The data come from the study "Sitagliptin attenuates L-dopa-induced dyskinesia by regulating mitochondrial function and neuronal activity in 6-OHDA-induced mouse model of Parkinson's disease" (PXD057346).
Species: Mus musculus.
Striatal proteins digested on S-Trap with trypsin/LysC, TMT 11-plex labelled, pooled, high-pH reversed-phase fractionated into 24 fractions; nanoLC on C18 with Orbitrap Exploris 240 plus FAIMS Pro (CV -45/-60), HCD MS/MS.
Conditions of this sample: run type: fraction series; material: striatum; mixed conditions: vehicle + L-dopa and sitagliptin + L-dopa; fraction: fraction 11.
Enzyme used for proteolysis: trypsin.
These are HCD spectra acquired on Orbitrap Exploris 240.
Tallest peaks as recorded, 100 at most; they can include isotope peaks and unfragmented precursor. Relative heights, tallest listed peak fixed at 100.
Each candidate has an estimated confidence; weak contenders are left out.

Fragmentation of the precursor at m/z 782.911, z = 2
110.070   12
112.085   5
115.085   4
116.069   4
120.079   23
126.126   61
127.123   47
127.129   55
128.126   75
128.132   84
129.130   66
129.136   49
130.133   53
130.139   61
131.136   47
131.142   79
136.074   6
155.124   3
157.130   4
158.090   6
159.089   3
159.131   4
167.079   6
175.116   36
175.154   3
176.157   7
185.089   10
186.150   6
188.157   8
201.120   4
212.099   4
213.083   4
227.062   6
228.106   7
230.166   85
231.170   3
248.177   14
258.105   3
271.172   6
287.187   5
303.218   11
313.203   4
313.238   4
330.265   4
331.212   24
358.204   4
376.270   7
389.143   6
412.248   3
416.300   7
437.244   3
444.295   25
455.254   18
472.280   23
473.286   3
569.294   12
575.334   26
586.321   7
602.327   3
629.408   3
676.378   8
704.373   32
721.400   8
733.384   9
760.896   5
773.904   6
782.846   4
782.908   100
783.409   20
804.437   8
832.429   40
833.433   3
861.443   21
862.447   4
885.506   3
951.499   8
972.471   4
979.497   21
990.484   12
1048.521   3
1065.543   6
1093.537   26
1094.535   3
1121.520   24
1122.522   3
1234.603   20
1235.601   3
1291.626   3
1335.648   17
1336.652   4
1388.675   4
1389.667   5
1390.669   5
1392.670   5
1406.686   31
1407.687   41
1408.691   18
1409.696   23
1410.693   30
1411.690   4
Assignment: [+229.1629]-TIMEQFNPSLR (confidence 99%)
Modifications: a TMT 6/10/11-plex tag on the N-terminus
Share of listed intensity explained: 80%
Cleavages seen: 8 of 10
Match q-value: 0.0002
Protein: BAR/IMD domain-containing adapter protein 2 (Baiap2, Q8BKX1)
Organism: Mus musculus
Observed mass: 1563.807 Da
Order taken from the database: P8-L10
Ion assignments:
- 112.085: Imm-R-NH3
- 120.079: Imm-F
- 126.126: reporter ion
- 127.123: reporter ion
- 127.129: reporter ion
- 128.126: reporter ion
- 128.132: reporter ion
- 129.130: reporter ion
- 129.136: reporter ion
- 130.133: reporter ion
- 130.139: reporter ion
- 131.136: reporter ion
- 131.142: reporter ion
- 158.090: y1-NH3
- 167.079: internal PS-H2O
- 175.116: y1
- 185.089: internal PS
- 201.120: internal SL
- 212.099: internal NP
- 230.166: whole tag
- 231.170: whole tag M+1
- 258.105: internal EQ
- 271.172: y2-NH3
- 303.218: a1
- 331.212: b1
- 358.204: y3-NH3
- 389.143: internal MEQ
- 416.300: a2
- 444.295: b2
- 455.254: y4-NH3
- 472.280: y4
- 473.286: y4 M+1
- 569.294: y5-NH3
- 575.334: b3
- 586.321: y5
- 676.378: a4
- 704.373: b4
- 733.384: y6
- 773.904: prec-H2O^2
- 782.908: prec^2
- 783.409: prec^2 M+1
- 804.437: a5
- 832.429: b5
- 833.433: b5 M+1
- 861.443: y7
- 862.447: y7 M+1
- 951.499: a6
- 972.471: y8-H2O
- 979.497: b6
- 990.484: y8
- 1065.543: a7
- 1093.537: b7
- 1094.535: b7 M+1
- 1121.520: y9
- 1122.522: y9 M+1
- 1234.603: y10
- 1235.601: y10 M+1